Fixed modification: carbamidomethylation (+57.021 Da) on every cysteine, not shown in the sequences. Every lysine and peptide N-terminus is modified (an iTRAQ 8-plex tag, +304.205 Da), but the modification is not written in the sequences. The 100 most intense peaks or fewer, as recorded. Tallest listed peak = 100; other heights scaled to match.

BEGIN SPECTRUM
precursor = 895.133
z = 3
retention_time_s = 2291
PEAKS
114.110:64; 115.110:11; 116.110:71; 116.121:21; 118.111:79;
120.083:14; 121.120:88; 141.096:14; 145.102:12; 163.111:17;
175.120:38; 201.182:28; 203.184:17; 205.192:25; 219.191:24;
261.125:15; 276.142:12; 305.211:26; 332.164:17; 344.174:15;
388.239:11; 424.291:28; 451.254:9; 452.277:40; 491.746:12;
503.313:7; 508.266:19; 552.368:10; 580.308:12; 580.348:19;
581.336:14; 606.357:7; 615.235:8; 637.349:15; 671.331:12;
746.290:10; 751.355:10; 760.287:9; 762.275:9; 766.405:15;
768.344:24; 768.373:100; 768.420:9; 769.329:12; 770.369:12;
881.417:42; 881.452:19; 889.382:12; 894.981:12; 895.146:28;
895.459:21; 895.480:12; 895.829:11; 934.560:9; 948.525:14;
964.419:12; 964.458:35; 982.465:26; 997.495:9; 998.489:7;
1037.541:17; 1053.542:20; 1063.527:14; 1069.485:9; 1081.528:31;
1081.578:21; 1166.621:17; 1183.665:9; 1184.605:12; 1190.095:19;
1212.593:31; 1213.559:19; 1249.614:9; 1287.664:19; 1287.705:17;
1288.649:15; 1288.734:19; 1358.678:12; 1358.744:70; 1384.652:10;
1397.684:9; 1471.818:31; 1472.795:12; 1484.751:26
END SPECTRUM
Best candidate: FQGEDTVMIASKPYAFDR 99%
Molecular formula: C107[13C]14H187N29[15N]2O35S; Theoretical neutral mass: 2682.3937 Da; Intensity explained: 56%; Bonds covered: 12 of 17; Protein's organism: Felis catus; Residues the ladder does not order: S11-K12, P13-D17
Annotated peaks:
175.12	y1
768.37	y6
1287.71	y8
1358.74	y9
1471.82	y10
452.28	b1
580.35	b2
637.35	b3
766.41	b4
881.42	b5
982.47	b6
1081.53	b7
1212.59	b8
751.36	y6-NH3
1183.67	y7-NH3
964.46	b6-H2O
1063.53	b7-H2O
424.29	a1
895.15	p^3
261.13	int. PY
332.16	int. TVM
305.21	whole tag
114.11	reporter
115.11	reporter
116.11	reporter
116.12	reporter
118.11	reporter
121.12	reporter
895.48	p^3 iso1

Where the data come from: Sample from Felis catus. Sample conditions: time: 7 days post-infection. The protein sample was treated with trypsin for digestion. Instrument | TripleTOF 5600.